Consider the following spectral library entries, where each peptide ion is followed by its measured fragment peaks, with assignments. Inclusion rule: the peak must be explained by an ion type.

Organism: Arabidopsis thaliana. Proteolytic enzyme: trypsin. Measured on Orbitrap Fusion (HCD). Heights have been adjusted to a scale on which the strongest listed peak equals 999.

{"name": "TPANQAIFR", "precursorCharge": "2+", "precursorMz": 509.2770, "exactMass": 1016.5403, "mz_values": [171.113, 175.118, 199.109, 252.134, 270.143, 305.160, 322.188, 506.309, 634.362, 748.409, 819.448], "intensity_values": [999, 418, 694, 293, 409, 310, 576, 505, 350, 612, 681], "annotation": ["a2", "y1", "b2", "b3-H2O", "b3", "y2-NH3", "y2", "y4", "y5", "y6", "y7"]}
ID confidence: 99%

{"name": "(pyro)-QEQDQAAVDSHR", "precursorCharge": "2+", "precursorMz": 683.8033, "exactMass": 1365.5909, "mz_values": [101.071, 175.120, 244.092, 369.141, 399.211, 484.167, 514.239, 612.224, 613.307, 674.808, 675.288, 755.385, 883.433, 998.481], "intensity_values": [133, 408, 154, 435, 439, 533, 619, 337, 531, 235, 356, 999, 222, 280], "annotation": ["immonium Q", "y1", "int QD", "b3", "y3", "b4", "y4", "b5", "y5", "parent-H2O 2+", "parent-NH3 2+", "y7", "y8", "y9"]}
ID confidence: 99%

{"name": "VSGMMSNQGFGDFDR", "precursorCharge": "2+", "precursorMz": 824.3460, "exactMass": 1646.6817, "mz_values": [104.053, 120.080, 159.113, 175.119, 187.107, 226.119, 244.130, 273.119, 276.101, 347.176, 375.170, 407.144, 437.215, 609.262, 756.336, 813.353, 814.357, 941.409, 1039.423, 1055.453, 1142.491, 1256.504, 1273.524], "intensity_values": [295, 162, 253, 666, 191, 767, 596, 97, 401, 223, 187, 192, 661, 527, 226, 992, 999, 188, 123, 386, 589, 142, 313], "annotation": ["immonium M", "immonium F", "a2", "y1", "b2", "b3-H2O", "b3", "y2-NH3", "int SGM", "a4", "b4", "int SGMM", "y3", "y5", "y6", "y7", "y7 13C", "y8", "b10", "y9", "y10", "y11-NH3", "y11"]}
ID confidence: 99%

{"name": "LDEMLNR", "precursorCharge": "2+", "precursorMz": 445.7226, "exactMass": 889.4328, "mz_values": [84.044, 86.096, 102.055, 112.087, 175.119, 201.124, 229.118, 245.077, 261.090, 272.137, 289.163, 358.160, 376.119, 385.218, 402.247, 533.287, 644.322, 662.330, 777.357], "intensity_values": [28, 999, 55, 23, 165, 242, 235, 105, 27, 87, 97, 33, 66, 63, 215, 281, 90, 528, 456], "annotation": ["immonium E-H2O", "immonium L/I", "immonium E", "immonium R-NH3", "y1", "a2", "b2", "int DE", "int EM", "y2-NH3", "y2", "b3", "int DEM", "y3-NH3", "y3", "y4", "y5-H2O", "y5", "y6"]}
ID confidence: 99%

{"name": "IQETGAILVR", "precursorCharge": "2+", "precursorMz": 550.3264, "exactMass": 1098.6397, "mz_values": [84.045, 86.097, 175.122, 225.127, 242.154, 274.190, 387.278, 484.786, 500.362, 628.427, 729.473, 858.519, 969.549, 986.585], "intensity_values": [55, 727, 127, 130, 293, 51, 132, 194, 82, 231, 439, 999, 141, 134], "annotation": ["immonium E-H2O", "immonium L/I", "y1", "b2-NH3", "b2", "y2", "y3", "y9-H2O 2+", "y4", "y6", "y7", "y8", "y9-NH3", "y9"]}
ID confidence: 99%

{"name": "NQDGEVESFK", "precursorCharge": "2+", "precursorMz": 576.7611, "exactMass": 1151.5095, "mz_values": [84.080, 87.055, 88.039, 120.081, 129.102, 147.112, 226.082, 243.109, 294.180, 302.098, 381.215, 492.246, 510.258, 510.738, 609.326, 738.372, 795.389, 910.416], "intensity_values": [75, 152, 83, 242, 141, 234, 369, 293, 273, 101, 459, 150, 370, 142, 458, 128, 815, 999], "annotation": ["immonium K-NH3", "a1", "immonium D", "immonium F", "y1-H2O", "y1", "b2-NH3", "b2", "y2", "int DGE", "y3", "y4-H2O", "y4", "y9-H2O 2+", "y5", "y6", "y7", "y8"]}
ID confidence: 99%